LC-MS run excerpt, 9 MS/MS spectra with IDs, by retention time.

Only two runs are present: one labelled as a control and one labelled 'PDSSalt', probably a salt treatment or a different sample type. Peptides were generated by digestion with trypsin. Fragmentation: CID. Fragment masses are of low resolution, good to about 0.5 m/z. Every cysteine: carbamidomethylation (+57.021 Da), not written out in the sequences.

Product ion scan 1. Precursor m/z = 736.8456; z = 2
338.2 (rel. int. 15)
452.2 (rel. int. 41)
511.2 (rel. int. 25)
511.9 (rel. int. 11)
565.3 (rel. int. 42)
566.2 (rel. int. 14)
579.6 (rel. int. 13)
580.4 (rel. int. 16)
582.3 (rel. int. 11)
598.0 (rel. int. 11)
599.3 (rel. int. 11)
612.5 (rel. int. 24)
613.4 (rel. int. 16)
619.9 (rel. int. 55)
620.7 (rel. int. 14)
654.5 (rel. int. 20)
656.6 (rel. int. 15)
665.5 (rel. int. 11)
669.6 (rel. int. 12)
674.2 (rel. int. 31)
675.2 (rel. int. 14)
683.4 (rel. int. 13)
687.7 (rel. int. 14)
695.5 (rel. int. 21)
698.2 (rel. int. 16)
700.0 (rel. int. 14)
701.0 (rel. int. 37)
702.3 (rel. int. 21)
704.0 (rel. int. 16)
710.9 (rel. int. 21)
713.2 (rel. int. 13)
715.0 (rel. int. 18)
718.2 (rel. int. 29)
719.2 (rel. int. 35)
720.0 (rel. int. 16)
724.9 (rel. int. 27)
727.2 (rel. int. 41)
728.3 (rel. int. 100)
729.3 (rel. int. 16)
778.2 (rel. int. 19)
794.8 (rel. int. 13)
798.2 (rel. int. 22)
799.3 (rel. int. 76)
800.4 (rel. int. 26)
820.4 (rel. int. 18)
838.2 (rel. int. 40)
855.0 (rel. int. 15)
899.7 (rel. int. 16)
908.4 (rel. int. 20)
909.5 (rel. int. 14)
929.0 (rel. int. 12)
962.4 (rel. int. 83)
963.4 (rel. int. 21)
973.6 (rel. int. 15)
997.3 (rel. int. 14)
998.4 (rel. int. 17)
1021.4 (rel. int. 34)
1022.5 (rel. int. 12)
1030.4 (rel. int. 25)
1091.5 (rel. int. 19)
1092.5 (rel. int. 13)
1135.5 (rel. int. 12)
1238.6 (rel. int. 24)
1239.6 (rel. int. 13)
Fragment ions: 338.2: y2+, 452.2: y3+, 565.3: y4+, 728.3: y5+, 799.3: y6+, 962.4: y7+, 1091.5: y8+, 1238.6: y9+, 619.9: y9++, 511.2: b4+, 674.2: b5+, 908.4: b7+, 1021.4: b8+, 1135.5: b9+, 566.2: y4+ 13C, 675.2: b5+ 13C, 729.3: y5+ 13C, 800.4: y6+ 13C, 909.5: b7+ 13C, 963.4: y7+ 13C, 1022.5: b8+ 13C, 1092.5: y8+ 13C, 1239.6: y9+ 13C
Proposed peptides:
1. YAFEYAYLNYR - confident, 99%
Mods: none
Measured neutral mass: 1471.677 Da
Order not fixed by the main ion series: Y1-A2, Y10-R11

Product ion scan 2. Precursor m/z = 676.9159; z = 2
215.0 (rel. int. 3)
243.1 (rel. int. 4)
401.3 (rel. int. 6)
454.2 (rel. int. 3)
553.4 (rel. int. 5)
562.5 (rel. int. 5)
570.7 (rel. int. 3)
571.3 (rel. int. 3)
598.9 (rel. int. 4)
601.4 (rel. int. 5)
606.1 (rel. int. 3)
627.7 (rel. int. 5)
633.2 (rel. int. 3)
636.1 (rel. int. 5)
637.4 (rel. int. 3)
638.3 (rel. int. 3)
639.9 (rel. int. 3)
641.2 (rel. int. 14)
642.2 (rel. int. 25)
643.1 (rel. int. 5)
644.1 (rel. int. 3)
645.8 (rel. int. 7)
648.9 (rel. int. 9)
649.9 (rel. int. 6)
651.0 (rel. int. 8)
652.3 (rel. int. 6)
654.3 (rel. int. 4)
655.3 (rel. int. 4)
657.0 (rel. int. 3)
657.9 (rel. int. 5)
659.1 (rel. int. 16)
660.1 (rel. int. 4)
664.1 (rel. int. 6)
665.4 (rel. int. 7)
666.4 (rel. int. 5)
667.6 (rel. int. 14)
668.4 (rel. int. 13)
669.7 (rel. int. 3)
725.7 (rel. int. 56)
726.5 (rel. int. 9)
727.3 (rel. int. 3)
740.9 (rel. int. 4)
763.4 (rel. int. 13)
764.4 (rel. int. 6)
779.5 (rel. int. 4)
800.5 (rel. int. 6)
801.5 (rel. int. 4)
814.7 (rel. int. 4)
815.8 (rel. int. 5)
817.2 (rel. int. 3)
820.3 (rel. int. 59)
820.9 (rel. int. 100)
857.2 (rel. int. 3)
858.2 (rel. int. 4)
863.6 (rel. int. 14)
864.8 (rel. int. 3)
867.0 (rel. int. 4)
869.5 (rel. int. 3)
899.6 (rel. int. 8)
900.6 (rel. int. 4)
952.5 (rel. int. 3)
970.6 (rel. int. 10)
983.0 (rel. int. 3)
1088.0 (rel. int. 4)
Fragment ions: 401.3: y3+, 800.5: y7+, 899.6: y8+, 970.6: y9+, 598.9: y11++, 667.6: b7+, 900.6: y8+ 13C
Proposed peptides:
1. VGLIAVNDGILLR - fairly confident, 90%
Mods: none
Measured neutral mass: 1351.817 Da
Order not fixed by the main ion series: V1-G2, D8-I10, L11-R13

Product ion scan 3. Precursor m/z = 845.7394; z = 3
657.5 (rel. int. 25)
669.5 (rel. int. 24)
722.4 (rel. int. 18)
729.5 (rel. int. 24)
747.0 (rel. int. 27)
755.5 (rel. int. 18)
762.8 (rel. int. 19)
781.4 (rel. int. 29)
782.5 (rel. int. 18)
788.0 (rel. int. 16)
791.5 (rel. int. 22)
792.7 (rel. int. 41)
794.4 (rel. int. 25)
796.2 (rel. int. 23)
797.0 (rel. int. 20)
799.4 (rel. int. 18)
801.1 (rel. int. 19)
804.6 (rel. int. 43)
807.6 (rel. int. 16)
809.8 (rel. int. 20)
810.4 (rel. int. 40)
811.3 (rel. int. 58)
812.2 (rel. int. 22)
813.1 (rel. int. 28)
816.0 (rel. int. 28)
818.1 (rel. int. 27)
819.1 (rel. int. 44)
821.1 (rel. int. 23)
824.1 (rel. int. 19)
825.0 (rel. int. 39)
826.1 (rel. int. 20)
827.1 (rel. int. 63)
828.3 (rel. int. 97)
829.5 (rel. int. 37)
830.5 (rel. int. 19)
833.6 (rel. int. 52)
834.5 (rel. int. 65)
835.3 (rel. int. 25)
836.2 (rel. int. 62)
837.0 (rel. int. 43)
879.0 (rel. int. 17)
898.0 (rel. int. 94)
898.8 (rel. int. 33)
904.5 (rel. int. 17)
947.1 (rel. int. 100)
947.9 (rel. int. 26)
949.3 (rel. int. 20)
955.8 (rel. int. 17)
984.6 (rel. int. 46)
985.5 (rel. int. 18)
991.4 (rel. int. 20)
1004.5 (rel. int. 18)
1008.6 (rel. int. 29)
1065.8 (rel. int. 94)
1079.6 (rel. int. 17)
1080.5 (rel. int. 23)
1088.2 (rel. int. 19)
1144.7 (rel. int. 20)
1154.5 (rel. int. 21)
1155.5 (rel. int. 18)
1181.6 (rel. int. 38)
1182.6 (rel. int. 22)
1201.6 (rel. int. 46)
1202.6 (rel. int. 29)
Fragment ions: 781.4: y7+, 1181.6: y11+, 828.3: b7+, 984.6: b9+, 1088.2: b21++, 1144.7: b22++, 782.5: y7+ 13C, 985.5: b9+ 13C, 1182.6: y11+ 13C
Proposed peptides:
1. EYHLIDGGVAANNPTMAAMSMITK - fairly confident, 90%
Mods: none
Measured neutral mass: 2534.196 Da
Order not fixed by the main ion series: E1-G7, G8-V9, A10-N13, P14-A17, A18-M21, T23-K24

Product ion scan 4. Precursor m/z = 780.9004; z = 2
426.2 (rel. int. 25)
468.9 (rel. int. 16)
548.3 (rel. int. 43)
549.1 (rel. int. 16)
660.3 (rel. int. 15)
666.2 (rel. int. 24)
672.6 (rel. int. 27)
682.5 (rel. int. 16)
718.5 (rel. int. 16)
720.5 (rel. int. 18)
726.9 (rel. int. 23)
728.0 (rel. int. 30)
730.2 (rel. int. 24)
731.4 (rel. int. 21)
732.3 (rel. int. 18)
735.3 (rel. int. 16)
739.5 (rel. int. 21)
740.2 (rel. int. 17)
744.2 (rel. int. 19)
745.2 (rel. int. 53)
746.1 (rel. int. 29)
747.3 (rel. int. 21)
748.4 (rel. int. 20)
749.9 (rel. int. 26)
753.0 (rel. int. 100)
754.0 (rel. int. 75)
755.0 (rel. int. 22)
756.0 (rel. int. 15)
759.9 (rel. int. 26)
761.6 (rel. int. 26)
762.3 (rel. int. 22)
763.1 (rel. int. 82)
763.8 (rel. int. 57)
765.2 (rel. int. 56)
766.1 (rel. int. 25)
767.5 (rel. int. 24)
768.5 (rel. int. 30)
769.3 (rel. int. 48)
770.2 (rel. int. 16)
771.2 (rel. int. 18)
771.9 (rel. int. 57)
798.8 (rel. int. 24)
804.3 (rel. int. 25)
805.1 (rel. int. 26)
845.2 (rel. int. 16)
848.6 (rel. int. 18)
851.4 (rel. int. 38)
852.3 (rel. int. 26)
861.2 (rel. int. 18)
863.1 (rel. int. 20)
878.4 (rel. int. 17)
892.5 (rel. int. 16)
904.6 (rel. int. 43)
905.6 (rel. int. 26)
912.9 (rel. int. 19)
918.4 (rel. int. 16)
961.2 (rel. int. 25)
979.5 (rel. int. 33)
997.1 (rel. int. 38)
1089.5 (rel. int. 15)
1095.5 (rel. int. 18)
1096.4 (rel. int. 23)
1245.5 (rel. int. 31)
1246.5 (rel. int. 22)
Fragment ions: 666.2: y5+, 765.2: y6+, 878.4: y7+, 979.5: y8+, 771.9: precursor-H2O++, 766.1: y6+ 13C
Proposed peptides:
1. FASFETIVENIYK - fairly confident, 90%
Mods: none
Measured neutral mass: 1559.786 Da
Order not fixed by the main ion series: F1-E5, E9-K13

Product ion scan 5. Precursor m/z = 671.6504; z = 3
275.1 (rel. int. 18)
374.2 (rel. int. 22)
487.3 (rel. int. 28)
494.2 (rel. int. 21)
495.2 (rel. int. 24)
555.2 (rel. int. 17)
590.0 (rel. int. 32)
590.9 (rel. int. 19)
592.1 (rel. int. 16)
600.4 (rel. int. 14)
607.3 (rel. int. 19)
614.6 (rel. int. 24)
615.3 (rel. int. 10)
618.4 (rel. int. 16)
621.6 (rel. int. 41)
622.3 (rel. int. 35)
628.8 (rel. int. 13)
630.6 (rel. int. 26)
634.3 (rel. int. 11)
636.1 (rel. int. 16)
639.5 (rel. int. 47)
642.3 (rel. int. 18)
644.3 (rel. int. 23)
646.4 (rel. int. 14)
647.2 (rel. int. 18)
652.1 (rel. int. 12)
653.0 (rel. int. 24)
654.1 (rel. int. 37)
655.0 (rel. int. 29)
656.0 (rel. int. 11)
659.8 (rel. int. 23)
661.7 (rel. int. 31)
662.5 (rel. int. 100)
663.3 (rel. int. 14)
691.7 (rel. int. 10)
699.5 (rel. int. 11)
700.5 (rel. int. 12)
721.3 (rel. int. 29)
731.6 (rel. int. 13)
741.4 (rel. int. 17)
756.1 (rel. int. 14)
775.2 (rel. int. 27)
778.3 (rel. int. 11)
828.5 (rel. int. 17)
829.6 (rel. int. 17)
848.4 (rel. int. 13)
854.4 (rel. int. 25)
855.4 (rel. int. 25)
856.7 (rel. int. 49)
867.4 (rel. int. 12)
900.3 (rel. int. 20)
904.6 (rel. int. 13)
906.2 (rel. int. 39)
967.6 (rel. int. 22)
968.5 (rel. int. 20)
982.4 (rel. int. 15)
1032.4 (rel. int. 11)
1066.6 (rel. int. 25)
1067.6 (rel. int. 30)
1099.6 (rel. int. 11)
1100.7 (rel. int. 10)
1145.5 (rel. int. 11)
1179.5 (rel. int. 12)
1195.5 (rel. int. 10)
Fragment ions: 721.3: y5+, 555.2: y8++, 900.3: y14++, 904.6: b8+, 1032.4: b9+, 1179.5: b10+, 590.0: b10++, 855.4: b14++, 647.2: y10++ or b11++
Proposed peptides:
1. TLQFDDAIQFLEQCER - fairly confident, 90%
Mods: only the fixed ones
Measured neutral mass: 2011.929 Da
Order not fixed by the main ion series: T1-L2, Q3-I8, E12-C14, E15-R16

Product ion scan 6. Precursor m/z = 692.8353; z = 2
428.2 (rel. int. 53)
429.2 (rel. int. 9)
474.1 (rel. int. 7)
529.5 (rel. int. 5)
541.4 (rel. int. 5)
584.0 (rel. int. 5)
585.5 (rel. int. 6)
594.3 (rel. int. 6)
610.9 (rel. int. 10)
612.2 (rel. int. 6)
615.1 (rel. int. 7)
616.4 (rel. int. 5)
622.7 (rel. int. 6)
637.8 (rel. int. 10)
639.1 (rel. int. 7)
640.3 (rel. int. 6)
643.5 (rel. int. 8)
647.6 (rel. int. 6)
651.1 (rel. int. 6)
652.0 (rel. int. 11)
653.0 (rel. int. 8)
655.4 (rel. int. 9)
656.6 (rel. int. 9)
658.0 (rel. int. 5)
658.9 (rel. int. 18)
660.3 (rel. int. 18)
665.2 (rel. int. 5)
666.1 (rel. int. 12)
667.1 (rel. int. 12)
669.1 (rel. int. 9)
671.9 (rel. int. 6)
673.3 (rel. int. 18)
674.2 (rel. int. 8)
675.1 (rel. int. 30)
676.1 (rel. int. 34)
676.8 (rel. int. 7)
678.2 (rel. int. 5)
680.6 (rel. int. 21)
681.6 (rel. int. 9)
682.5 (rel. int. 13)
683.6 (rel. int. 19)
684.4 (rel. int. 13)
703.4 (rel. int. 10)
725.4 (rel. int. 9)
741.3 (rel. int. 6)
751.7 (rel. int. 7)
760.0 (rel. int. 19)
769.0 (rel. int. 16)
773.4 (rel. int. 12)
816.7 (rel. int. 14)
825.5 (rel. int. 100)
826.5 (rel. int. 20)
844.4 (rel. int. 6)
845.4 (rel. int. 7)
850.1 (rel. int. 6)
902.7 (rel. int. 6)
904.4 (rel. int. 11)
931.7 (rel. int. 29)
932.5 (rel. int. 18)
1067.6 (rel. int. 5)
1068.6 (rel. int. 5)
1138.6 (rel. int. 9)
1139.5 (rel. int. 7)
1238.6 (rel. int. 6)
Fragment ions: 474.1: y4+, 660.3: y5+, 773.4: y6+, 904.4: y7+, 1067.6: y8+, 1138.6: y9+, 612.2: b5+, 725.4: b6+, 1238.6: b10+, 683.6: precursor-H2O++
Proposed peptides:
1. MDAYMLWDLVK - fairly confident, 90%
Mods: none
Measured neutral mass: 1383.656 Da
Order not fixed by the main ion series: M1-D2, D8-V10

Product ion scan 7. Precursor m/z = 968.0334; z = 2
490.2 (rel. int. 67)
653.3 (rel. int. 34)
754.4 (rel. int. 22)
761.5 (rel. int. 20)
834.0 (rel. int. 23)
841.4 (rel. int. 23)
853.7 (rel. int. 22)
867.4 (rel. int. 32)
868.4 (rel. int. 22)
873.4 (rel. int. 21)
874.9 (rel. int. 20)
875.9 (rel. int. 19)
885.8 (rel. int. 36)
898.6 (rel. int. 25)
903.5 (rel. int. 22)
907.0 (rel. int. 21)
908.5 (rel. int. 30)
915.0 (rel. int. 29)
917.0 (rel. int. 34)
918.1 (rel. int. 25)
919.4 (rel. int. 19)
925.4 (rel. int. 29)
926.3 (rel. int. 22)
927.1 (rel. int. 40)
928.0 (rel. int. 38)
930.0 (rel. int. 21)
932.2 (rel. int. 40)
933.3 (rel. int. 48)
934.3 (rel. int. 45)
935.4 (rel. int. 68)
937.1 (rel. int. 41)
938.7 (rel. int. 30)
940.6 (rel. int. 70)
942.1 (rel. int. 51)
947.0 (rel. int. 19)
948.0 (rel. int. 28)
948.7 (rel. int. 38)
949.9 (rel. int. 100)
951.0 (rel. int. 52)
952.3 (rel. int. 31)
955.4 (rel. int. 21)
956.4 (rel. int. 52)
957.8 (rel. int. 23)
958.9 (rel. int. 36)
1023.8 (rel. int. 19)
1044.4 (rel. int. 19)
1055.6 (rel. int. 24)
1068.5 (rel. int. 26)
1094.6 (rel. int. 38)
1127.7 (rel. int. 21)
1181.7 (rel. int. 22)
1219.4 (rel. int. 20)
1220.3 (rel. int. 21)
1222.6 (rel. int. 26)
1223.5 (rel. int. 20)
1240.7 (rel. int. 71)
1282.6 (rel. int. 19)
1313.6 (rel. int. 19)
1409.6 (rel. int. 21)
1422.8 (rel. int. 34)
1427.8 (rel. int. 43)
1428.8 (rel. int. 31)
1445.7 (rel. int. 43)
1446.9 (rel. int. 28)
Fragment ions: 490.2: y4+, 653.3: y5+, 754.4: y6+, 867.4: y7+, 1094.6: y9+, 1222.6: y10+, 1422.8: y12+, 761.5: y13++, 903.5: y16++, 841.4: b8+, 955.4: b9+, 1068.5: b10+, 1181.7: b11+, 1282.6: b12+, 1445.7: b13+, 958.9: precursor-H2O++, 868.4: y7+ 13C, 1223.5: y10+ 13C
Proposed peptides:
1. EAVNVSLQNLLTYPFVK - confident, 99%
Mods: none
Measured neutral mass: 1934.052 Da
Order not fixed by the main ion series: A2-N4, S6-L7, P14-K17

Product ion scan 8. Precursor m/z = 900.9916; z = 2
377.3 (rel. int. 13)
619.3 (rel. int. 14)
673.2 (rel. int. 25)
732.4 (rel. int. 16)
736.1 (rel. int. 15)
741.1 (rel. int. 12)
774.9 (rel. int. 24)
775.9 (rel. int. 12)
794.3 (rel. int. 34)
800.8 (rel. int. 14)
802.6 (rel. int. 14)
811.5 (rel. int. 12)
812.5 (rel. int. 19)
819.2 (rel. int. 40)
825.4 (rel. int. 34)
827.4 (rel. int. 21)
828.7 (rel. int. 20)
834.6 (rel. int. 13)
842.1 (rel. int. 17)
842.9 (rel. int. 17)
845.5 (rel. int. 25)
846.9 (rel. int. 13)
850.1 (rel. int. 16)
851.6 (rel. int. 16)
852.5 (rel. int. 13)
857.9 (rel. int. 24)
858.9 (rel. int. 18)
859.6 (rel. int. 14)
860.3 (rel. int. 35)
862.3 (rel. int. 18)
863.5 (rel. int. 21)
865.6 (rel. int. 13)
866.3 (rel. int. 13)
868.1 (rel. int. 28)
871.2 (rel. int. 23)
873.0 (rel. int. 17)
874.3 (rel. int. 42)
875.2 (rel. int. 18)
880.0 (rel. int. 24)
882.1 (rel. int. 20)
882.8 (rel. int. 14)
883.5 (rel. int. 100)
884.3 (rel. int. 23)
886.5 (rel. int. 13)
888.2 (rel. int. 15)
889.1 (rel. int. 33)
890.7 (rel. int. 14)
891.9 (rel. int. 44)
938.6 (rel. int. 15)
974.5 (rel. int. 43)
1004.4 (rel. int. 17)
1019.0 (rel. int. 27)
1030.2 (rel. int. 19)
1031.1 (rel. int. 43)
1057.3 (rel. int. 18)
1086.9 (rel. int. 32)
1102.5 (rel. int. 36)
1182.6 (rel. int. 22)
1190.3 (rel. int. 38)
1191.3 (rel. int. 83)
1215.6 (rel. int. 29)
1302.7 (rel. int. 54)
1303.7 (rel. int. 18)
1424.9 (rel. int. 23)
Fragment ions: 377.3: y3+, 619.3: y5+, 732.4: y6+, 845.5: y7+, 974.5: y8+, 1102.5: y9+, 1215.6: y10+, 1302.7: y11+, 827.4: b8+, 1182.6: b11+, 1424.9: b13+, 891.9: precursor-H2O++, 1303.7: y11+ 13C
Proposed peptides:
1. LAQDASLQELLEIVMK - confident, 99%
Mods: none
Measured neutral mass: 1799.969 Da
Order not fixed by the main ion series: L1-A5, E12-I13, V14-K16

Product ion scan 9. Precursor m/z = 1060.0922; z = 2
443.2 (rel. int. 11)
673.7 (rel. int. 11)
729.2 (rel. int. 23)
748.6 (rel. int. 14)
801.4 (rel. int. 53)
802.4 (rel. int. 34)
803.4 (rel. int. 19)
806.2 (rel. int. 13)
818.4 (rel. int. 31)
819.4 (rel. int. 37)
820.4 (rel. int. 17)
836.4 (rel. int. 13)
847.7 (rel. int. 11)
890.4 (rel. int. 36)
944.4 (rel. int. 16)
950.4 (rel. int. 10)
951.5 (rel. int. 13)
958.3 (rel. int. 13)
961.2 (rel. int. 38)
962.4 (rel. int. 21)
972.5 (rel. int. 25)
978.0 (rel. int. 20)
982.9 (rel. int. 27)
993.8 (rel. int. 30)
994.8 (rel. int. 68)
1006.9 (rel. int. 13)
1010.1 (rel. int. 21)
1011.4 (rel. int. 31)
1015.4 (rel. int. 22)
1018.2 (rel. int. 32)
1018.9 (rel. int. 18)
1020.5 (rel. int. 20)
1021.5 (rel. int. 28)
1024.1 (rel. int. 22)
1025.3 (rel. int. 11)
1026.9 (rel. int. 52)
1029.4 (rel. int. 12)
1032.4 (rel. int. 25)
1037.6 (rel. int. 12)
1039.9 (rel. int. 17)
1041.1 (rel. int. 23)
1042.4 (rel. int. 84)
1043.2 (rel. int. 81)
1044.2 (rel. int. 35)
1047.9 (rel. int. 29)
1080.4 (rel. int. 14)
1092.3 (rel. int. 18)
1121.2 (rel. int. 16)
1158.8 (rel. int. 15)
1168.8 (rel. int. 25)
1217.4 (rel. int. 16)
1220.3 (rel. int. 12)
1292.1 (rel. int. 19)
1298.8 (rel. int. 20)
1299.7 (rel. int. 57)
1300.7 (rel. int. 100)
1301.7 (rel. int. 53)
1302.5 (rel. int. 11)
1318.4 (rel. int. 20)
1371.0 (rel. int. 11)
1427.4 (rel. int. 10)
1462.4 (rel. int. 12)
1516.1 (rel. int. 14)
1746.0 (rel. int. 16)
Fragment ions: 748.6: y6+, 819.4: y7+, 1300.7: b12+, 1746.0: b16+, 801.4: y7-H2O+, 890.4: y8+ or b8+, 802.4: y7-H2O+ 13C, 820.4: y7+ 13C, 1301.7: b12+ 13C
Proposed peptides:
1. VDQATLFDLILAANFLNIK - fairly confident, 90%
Mods: none
Measured neutral mass: 2118.170 Da
Order not fixed by the main ion series: V1-A12, N14-L16, N17-K19